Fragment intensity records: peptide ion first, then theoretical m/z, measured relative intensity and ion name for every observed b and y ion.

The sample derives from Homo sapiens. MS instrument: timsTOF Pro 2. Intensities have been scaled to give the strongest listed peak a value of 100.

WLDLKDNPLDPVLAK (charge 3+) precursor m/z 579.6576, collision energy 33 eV
• 527.355	100 "y5"
• 852.519	85 "y8"
• 642.382	65 "y6"
• 331.234	60 "y3"
• 885.446	48 "b7"
• 426.763	44 "y8^2"
• 755.466	43 "y7"
• 300.171	42 "b2"
• 605.346	42 "y11^2"
• 654.335	38 "b11^2"
• 656.377	32 "b5"
• 719.401	26 "y13^2"
• 430.302	24 "y4"
• 661.888	22 "y12^2"
• 541.298	21 "y10^2"
• 1209.684	14 "y11"
• 1081.589	13 "y10"
• 415.198	12 "b3"
• 528.282	11 "b4"
• 982.499	11 "b8"

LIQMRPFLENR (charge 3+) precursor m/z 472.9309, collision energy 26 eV
• 595.809	100 "y9^2"
• 531.779	34 "y8^2"
• 652.351	25 "y10^2"
• 466.259	19 "y7^2"
• 355.234	15 "b3"
• 388.208	15 "y6^2"
• 289.162	8 "y2"

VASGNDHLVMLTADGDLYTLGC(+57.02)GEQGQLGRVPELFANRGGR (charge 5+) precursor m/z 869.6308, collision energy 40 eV
• 608.333	100 "y11^2"
• 1024.488	96 "b10"
• 1116.591	62 "y10"
• 544.236	58 "b6"
• 890.495	53 "y8"
• 1137.572	53 "b11"
• 1236.630	53 "y23^2"
• 559.306	51 "y5"
• 445.751	49 "y8^2"
• 1021.038	49 "y19^2"
• 429.209	47 "b5"
• 558.799	44 "y10^2"
• 630.343	44 "y6"
• 712.846	43 "b14^2"
• 798.870	37 "b16^2"
• 936.943	37 "b18^2"
• 855.412	35 "b17^2"
• 569.290	32 "b11^2"
• 681.295	31 "b7"
• 1596.732	29 "b16"
• 893.448	28 "b9"
• 1101.053	28 "y20^2"
• 619.814	27 "b12^2"
• 397.693	24 "b8^2"
• 289.162	23 "y3"
• 794.379	23 "b8"
• 258.145	22 "b3"
• 1186.106	13 "y22^2"
• 1238.620	10 "b12"

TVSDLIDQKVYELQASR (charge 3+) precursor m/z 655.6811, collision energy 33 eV
• 403.182	100 "b4"
• 574.331	100 "y5"
• 866.437	87 "y7"
• 668.846	86 "y11^2"
• 703.373	79 "y6"
• 882.960	79 "y15^2"
• 611.333	73 "y10^2"
• 516.266	58 "b5"
• 1336.686	55 "y11"
• 725.388	53 "y12^2"
• 262.151	52 "y2"
• 781.930	49 "y13^2"
• 1000.531	43 "b9"
• 461.247	42 "y4"
• 1262.663	42 "b11"
• 965.505	40 "y8"
• 1093.600	31 "y9"
• 333.188	24 "y3"
• 547.304	22 "y9^2"
• 1221.659	21 "y10"
• 744.377	13 "b7"
• 839.444	12 "y14^2"

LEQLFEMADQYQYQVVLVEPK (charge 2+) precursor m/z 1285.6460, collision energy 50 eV
• 472.277	100 "y4"
• 373.208	66 "y3"
• 484.277	39 "b4"
• 760.388	39 "b6"
• 631.345	34 "b5"
• 1493.800	20 "y12"
• 585.361	17 "y5"

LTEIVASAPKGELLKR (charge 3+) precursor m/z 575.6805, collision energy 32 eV
• 470.801	100 "y8^2"
• 506.319	81 "y9^2"
• 755.951	80 "y14^2"
• 940.594	79 "y8"
• 691.430	76 "y13^2"
• 422.274	65 "y7^2"
• 549.835	62 "y10^2"
• 344.182	58 "b3"
• 585.354	54 "y11^2"
• 806.475	54 "y15^2"
• 843.541	40 "y7"
• 658.425	38 "y5"
• 634.888	33 "y12^2"
• 715.446	30 "y6"
• 303.214	28 "y2"
• 529.382	24 "y4"
• 457.266	21 "b4"
• 1098.663	21 "y10"
• 1268.769	21 "y12"
• 1011.631	21 "y9"
• 1169.700	21 "y11"
• 416.298	10 "y3"

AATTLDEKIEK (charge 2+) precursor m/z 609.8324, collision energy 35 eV
• 276.155	100 "y2"
• 244.129	73 "b3"
• 874.488	62 "y7"
• 761.404	56 "y6"
• 1076.583	51 "y9"
• 975.536	45 "y8"
• 646.377	44 "y5"
• 389.239	29 "y3"
• 517.334	27 "y4"
• 943.509	26 "b9"
• 830.425	13 "b8"

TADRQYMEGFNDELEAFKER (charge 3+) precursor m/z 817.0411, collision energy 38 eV
• 779.405	100 "y6"
• 1199.515	100 "b10"
• 446.748	97 "y7^2"
• 572.279	93 "b5"
• 433.695	91 "b7^2"
• 995.425	91 "b8"
• 650.362	88 "y5"
• 390.206	83 "y6^2"
• 288.119	72 "b3"
• 1021.531	66 "y8"
• 625.804	64 "y10^2"
• 432.257	50 "y3"
• 1052.447	48 "b9"
• 892.489	43 "y7"
• 939.422	43 "y15^2"
• 511.269	41 "y8^2"
• 579.325	41 "y4"
• 1313.558	41 "b11"
• 735.342	40 "b6"
• 866.383	40 "b7"
• 568.783	38 "y9^2"
• 1250.601	38 "y10"
• 1397.670	36 "y11"
• 444.220	34 "b4"
• 1136.558	34 "y9"
• 1454.691	22 "y12"
• 1428.585	19 "b12"
• 792.370	17 "y13^2"
• 1583.734	17 "y13"

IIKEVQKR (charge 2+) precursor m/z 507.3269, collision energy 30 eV
• 530.341	100 "y4"
• 659.383	74 "y5"
• 787.478	72 "y6"
• 431.272	51 "y3"
• 900.562	50 "y7"
• 484.313	22 "b4"

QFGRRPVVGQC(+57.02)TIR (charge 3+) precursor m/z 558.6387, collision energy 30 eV
• 677.340	100 "y5"
• 563.317	96 "b10^2"
• 499.288	92 "b9^2"
• 693.857	91 "b12^2"
• 515.279	69 "y9^2"
• 549.281	51 "y4"
• 288.203	42 "y2"
• 734.361	15 "y6"
• 833.430	13 "y7"

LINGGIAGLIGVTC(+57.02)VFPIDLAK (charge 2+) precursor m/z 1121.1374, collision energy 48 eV
• 809.488	100 "b9"
• 656.398	66 "y6"
• 696.404	66 "b8"
• 803.466	66 "y7"
• 455.261	58 "b5"
• 1078.662	52 "b12"
• 1432.787	49 "y13"
• 922.572	43 "b10"
• 1262.681	41 "y11"
• 639.382	40 "b7"
• 331.234	39 "y3"
• 1179.710	39 "b13"
• 1585.877	38 "b16"
• 341.218	36 "b3"
• 1319.703	27 "y12"
• 568.345	26 "b6"
• 398.240	24 "b4"
• 1673.929	24 "y16"
• 446.261	22 "y4"
• 1062.565	21 "y9"
• 1438.809	21 "b15"
• 1163.613	20 "y10"
• 1602.892	20 "y15"
• 902.535	11 "y8"
• 979.594	9 "b11"

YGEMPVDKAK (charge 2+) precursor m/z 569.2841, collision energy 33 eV
• 657.393	100 "y6"
• 346.245	93 "y3"
• 221.092	65 "b2"
• 350.135	56 "b3"
• 461.272	54 "y4"
• 481.175	32 "b4"
• 788.433	16 "y7"
• 560.340	15 "y5"
• 974.498	15 "y9"

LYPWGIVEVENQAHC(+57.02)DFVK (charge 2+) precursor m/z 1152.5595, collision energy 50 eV
• 730.392	100 "b6"
• 668.307	79 "y5"
• 393.250	75 "y3"
• 1475.658	75 "y12"
• 1118.505	54 "y9"
• 876.403	50 "y7"
• 374.207	48 "b3"
• 1300.657	48 "b11"
• 1247.547	42 "y10"
• 1346.616	42 "y11"
• 1057.572	40 "b9"
• 805.366	38 "y6"
• 617.308	23 "b5"
• 277.155	19 "b2"
• 1574.727	19 "y13"

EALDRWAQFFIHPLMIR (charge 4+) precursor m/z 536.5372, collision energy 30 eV
• 629.380	100 "y5"
• 315.194	88 "y5^2"
• 532.328	71 "y4"
• 383.723	48 "y6^2"
• 879.523	24 "y7"
• 1026.592	24 "y8"
• 440.265	21 "y7^2"
• 766.439	15 "y6"
• 419.243	12 "y3"